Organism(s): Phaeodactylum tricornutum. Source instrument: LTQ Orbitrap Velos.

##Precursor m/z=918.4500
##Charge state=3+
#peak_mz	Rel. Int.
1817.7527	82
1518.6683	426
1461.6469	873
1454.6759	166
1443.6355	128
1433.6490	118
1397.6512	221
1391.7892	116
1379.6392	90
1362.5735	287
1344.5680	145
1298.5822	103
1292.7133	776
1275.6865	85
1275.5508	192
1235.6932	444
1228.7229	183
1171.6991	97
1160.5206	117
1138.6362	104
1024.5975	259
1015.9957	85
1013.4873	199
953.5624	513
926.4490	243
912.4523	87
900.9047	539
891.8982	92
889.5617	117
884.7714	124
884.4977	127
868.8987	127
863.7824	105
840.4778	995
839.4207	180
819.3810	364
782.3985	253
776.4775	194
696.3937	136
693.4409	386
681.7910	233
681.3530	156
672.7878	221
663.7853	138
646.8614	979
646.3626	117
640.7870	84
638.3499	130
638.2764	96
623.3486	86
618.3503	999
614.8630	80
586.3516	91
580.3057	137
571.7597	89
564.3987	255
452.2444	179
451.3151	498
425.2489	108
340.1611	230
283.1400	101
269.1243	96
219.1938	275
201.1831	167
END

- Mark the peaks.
  451.3151 -> y1 | 564.3987 -> y2 | 693.4409 -> y3 | 840.4778 -> y4 | 953.5624 -> y5 | 1024.5975 -> y6 | 1138.6362 -> y7 | 1235.6932 -> y8 | 618.3503 -> y8++ | 1292.7133 -> y9 | 646.8614 -> y9++ | 1391.7892 -> y10 | 696.3937 -> y10++ | 452.2444 -> b1 | 580.3057 -> b2 | 681.3530 -> b3 | 782.3985 -> b4 | 839.4207 -> b5 | 926.4490 -> b6 | 1013.4873 -> b7 | 1160.5206 -> b8 | 1275.5508 -> b9 | 1362.5735 -> b10 | 1461.6469 -> b11 | 1518.6683 -> b12 | 776.4775 -> y4-CH4SO | 889.5617 -> y5-CH4SO | 1171.6991 -> y8-CH4SO | 586.3516 -> y8-CH4SO++ | 1228.7229 -> y9-CH4SO | 1275.6865 -> y9-NH3 | 614.8630 -> y9-CH4SO++ | 638.3499 -> y9-NH3++ | 1298.5822 -> b10-CH4SO | 1344.5680 -> b10-H2O | 1397.6512 -> b11-CH4SO | 1443.6355 -> b11-H2O | 1454.6759 -> b12-CH4SO | 1433.6490 -> a11 | 912.4523 -> prec-H2O+++ | 269.1243 -> GPN internal | 283.1400 -> PNA internal | 340.1611 -> GPNA internal

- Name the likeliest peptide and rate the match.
  [iTRAQ8plex]-M[Oxidation]QTTGSSM[Oxidation]DSVGPNAIM[Oxidation]ELK[iTRAQ8plex] (confidence 99%)

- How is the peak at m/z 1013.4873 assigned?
  The ion observed at m/z 1013.4873 is b7. It represents the first 7 residues (MQTTGSS), charge 1+.

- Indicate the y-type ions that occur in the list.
  y1, y2, y3, y4, y5, y6, y7, y8, y9 and y10.